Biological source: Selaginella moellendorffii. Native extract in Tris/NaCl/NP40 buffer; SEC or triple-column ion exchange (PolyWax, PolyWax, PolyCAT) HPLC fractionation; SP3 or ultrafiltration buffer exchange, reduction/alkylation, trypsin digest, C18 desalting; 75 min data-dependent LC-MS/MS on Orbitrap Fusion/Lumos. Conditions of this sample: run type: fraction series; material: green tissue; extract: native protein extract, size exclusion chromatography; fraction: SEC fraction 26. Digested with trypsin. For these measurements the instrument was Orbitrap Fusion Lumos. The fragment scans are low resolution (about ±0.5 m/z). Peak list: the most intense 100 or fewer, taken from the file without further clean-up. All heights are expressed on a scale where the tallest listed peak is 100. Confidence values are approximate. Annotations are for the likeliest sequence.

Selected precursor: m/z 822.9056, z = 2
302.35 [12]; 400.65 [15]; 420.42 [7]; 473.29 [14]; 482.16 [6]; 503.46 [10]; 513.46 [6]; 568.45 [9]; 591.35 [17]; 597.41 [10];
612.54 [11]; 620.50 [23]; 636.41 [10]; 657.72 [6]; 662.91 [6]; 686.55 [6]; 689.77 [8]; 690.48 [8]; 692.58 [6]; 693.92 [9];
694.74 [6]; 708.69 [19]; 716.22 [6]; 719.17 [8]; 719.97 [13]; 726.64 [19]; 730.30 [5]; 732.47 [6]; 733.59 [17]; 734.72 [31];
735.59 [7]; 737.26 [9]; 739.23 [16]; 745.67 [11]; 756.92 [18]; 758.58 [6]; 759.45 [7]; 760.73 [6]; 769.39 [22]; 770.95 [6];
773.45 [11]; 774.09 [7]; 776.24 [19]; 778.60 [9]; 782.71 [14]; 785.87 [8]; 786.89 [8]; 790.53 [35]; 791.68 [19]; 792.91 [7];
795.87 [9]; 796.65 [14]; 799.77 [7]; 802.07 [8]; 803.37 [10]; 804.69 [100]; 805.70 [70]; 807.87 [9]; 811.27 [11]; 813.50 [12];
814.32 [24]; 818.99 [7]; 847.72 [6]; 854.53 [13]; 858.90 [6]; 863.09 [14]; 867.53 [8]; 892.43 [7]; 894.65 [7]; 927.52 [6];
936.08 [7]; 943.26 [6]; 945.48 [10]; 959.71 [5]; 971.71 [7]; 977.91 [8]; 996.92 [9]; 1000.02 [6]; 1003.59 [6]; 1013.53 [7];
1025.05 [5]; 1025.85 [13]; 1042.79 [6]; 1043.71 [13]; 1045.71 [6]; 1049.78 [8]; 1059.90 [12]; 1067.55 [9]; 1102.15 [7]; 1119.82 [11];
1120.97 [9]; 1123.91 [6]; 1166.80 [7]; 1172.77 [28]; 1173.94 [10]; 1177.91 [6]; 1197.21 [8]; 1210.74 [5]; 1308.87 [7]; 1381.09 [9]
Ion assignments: 473.29 = y4; 597.41 = b6; 620.50 = y5; 726.64 = b7; 733.59 = y6; 796.65 = b8-NH3; 813.50 = b8; 814.32 = precursor-H2O++; 894.65 = b9-H2O; 1025.85 = b10; 1119.82 = y10; 1120.97 = y10 13C; 1172.77 = b11; 1173.94 = b11 13C
Candidates:
1. [-17.0265]-QVDTVAESVLFPLDE - 90%
Mods: cyclisation to pyroglutamate on the N-terminus
Formula: C74H113N15O27
Calculated monoisotopic mass: 1643.7930 Da
Mass error: +2.2 ppm
Backbone bonds with an ion: 7 of 14
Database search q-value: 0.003
Neutral mass: 1643.797 Da
Order not fixed by the main ion series: Q1-V5, P12-E15